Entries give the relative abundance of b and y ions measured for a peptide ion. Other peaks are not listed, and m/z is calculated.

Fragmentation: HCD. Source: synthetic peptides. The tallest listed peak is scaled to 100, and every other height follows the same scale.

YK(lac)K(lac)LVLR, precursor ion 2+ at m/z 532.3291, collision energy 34
    175.119/19.1% (y1)
    288.203/9.2% (y2)
    350.739/1.0% (y5++)
    364.187/16.2% (b2)
    387.271/14.6% (y3)
    450.797/12.9% (y6++)
    500.355/33.6% (y4)
    564.303/11.3% (b3)
    677.387/1.3% (b4)
    700.472/100.0% (y5)
    776.455/1.1% (b5)
    900.588/33.0% (y6)

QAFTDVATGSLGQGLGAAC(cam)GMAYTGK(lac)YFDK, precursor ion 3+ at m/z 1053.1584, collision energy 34
    147.113/44.7% (y1)
    200.103/32.8% (b2)
    262.140/67.6% (y2)
    347.171/41.4% (b3)
    409.208/70.5% (y3)
    448.219/10.6% (b4)
    563.246/23.1% (b5)
    572.271/99.6% (y4)
    662.314/29.6% (b6)
    733.352/22.9% (b7)
    772.388/27.6% (y5)
    829.409/79.6% (y6)
    834.399/10.0% (b8)
    891.421/10.6% (b9)
    930.457/100.0% (y7)
    978.453/15.0% (b10)
    1093.520/83.7% (y8)
    1164.557/90.2% (y9)
    1276.617/13.9% (b13)
    1295.598/23.6% (y10)
    1333.638/16.1% (b14)
    1352.619/50.6% (y11)

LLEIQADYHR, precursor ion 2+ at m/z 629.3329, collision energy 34
    175.119/35.6% (y1)
    227.175/77.2% (b2)
    312.178/10.3% (y2)
    331.156/1.0% (y5++)
    356.218/46.9% (b3)
    395.186/3.5% (y6++)
    451.728/5.1% (y7++)
    469.302/2.9% (b4)
    475.241/44.7% (y3)
    516.249/3.2% (y8++)
    572.791/3.7% (y9++)
    590.268/23.4% (y4)
    661.305/67.1% (y5)
    783.425/1.0% (b7)
    789.364/100.0% (y6)
    902.448/72.0% (y7)
    1031.490/93.6% (y8)
    1144.575/11.0% (y9)

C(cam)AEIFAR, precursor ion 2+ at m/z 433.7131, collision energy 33
    175.119/62.1% (y1)
    232.075/30.5% (b2)
    246.156/17.3% (y2)
    361.118/25.1% (b3)
    393.224/58.1% (y3)
    506.309/59.0% (y4)
    635.351/100.0% (y5)
    706.388/51.6% (y6)

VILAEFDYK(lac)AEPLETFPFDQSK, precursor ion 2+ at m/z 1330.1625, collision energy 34
    147.113/1.7% (y1)
    213.160/23.5% (b2)
    234.145/3.6% (y2)
    326.244/14.5% (b3)
    362.203/8.0% (y3)
    397.281/5.2% (b4)
    477.230/13.0% (y4)
    526.324/3.5% (b5)
    624.299/4.6% (y5)
    721.352/100.0% (y6)
    788.419/6.2% (b7)
    868.420/21.5% (y7)
    951.482/3.1% (b8)
    969.468/13.3% (y8)
    1098.510/5.3% (y9)
    1151.598/2.8% (b9)
    1211.594/2.4% (y10)
    1308.647/35.1% (y11)
    1437.690/7.0% (y12)
    1508.727/9.0% (y13)
    1708.843/3.1% (y14)
    1871.906/1.5% (y15)

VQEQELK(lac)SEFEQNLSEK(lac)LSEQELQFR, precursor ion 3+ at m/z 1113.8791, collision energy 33
    175.119/77.5% (y1)
    228.134/21.3% (b2)
    322.187/36.4% (y2)
    357.177/12.7% (b3)
    450.246/31.8% (y3)
    485.235/7.3% (b4)
    563.330/26.5% (y4)
    614.278/9.4% (b5)
    692.373/21.6% (y5)
    727.362/10.2% (b6)
    820.431/32.2% (y6)
    927.478/12.1% (b7)
    931.444/3.6% (b15++)
    949.474/22.6% (y7)
    1014.510/3.1% (b8)
    1036.506/100.0% (y8)
    1143.553/6.0% (b9)
    1149.590/52.7% (y9)
    1290.621/3.8% (b10)
    1324.632/4.2% (b21++)
    1349.706/24.5% (y10)
    1478.749/18.1% (y11)
    1565.781/28.3% (y12)
    1678.865/6.0% (y13)

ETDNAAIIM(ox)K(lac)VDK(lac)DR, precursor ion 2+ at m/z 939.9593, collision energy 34
    175.119/100.0% (y1)
    290.146/12.4% (y2)
    490.262/23.3% (y3)
    531.205/11.3% (b5)
    602.242/19.9% (b6)
    605.289/23.4% (y4)
    704.357/25.5% (y5)
    904.473/35.8% (y6)
    1051.509/23.0% (y7)
    1164.593/46.9% (y8)
    1277.677/16.5% (y9)
    1348.714/18.6% (y10)

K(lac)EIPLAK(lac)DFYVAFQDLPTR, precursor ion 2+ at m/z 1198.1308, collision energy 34
    175.119/10.1% (y1)
    330.166/100.0% (b2)
    373.219/36.2% (y3)
    443.250/60.3% (b3)
    486.303/69.1% (y4)
    540.303/4.7% (b4)
    601.330/10.1% (y5)
    724.424/4.7% (b6)
    729.389/14.1% (y6)
    876.457/24.3% (y7)
    924.540/4.8% (b7)
    947.495/65.6% (y8)
    977.009/8.4% (y16++)
    1033.552/3.9% (y17++)
    1046.563/37.8% (y9)
    1209.626/40.7% (y10)
    1356.695/54.1% (y11)
    1471.722/65.4% (y12)
    1671.838/40.9% (y13)
    1742.875/33.9% (y14)
    1855.959/7.3% (y15)
    1953.012/55.8% (y16)

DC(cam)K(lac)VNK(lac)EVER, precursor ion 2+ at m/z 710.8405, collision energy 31
    175.119/26.4% (y1)
    304.162/18.1% (y2)
    403.230/15.6% (y3)
    423.719/0.3% (y6++)
    476.181/0.4% (b3)
    509.729/0.2% (b7++)
    532.273/26.9% (y4)
    559.263/0.5% (b8++)
    573.312/5.7% (y8++)
    575.249/0.5% (b4)
    623.785/0.3% (b9++)
    732.389/18.4% (y5)
    846.432/100.0% (y6)
    945.500/71.2% (y7)
    1145.616/31.0% (y8)

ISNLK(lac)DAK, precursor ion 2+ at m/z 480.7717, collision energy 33
    147.113/9.1% (y1)
    201.123/15.0% (b2)
    218.150/19.0% (y2)
    315.166/14.7% (b3)
    323.692/0.7% (y5++)
    333.177/19.6% (y3)
    428.250/6.6% (b4)
    533.293/30.9% (y4)
    628.366/0.5% (b5)
    646.377/19.3% (y5)
    743.393/6.9% (b6)
    760.420/39.6% (y6)
    847.452/100.0% (y7)

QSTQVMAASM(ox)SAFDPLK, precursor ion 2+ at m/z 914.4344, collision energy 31
    147.113/17.4% (y1)
    216.098/26.1% (b2)
    260.197/7.5% (y2)
    317.146/43.0% (b3)
    357.250/100.0% (y3)
    445.204/23.2% (b4)
    472.277/9.5% (y4)
    506.244/1.2% (y9++)
    541.763/1.5% (y10++)
    544.273/36.1% (b5)
    577.282/0.7% (y11++)
    619.345/13.2% (y5)
    642.802/2.1% (y12++)
    675.313/0.9% (b6)
    690.382/5.7% (y6)
    692.336/11.8% (y13++)
    746.350/7.8% (b7)
    756.365/5.8% (y14++)
    777.414/11.6% (y7)
    924.450/6.5% (y8)
    1011.482/34.3% (y9)
    1082.519/33.1% (y10)
    1138.487/0.7% (b11)
    1153.556/32.2% (y11)
    1284.596/29.5% (y12)
    1383.665/12.3% (y13)
    1511.723/1.2% (y14)
    1612.771/3.0% (y15)
    1681.756/0.5% (b16)

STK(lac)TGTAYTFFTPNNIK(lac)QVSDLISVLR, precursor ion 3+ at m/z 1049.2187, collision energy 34
    175.119/26.9% (y1)
    288.203/18.6% (y2)
    387.271/9.4% (y3)
    389.203/8.1% (b3)
    474.303/63.6% (y4)
    490.251/6.2% (b4)
    587.388/18.4% (y5)
    700.472/38.2% (y6)
    719.357/3.7% (b7)
    815.499/18.0% (y7)
    882.420/5.5% (b8)
    884.502/18.2% (y15++)
    902.531/93.2% (y8)
    983.468/5.5% (b9)
    1001.599/67.6% (y9)
    1129.658/81.2% (y10)
    1130.536/5.7% (b10)
    1329.774/100.0% (y11)
    1442.858/16.4% (y12)
    1556.901/8.7% (y13)
    1767.996/24.0% (y15)
    1869.044/4.6% (y16)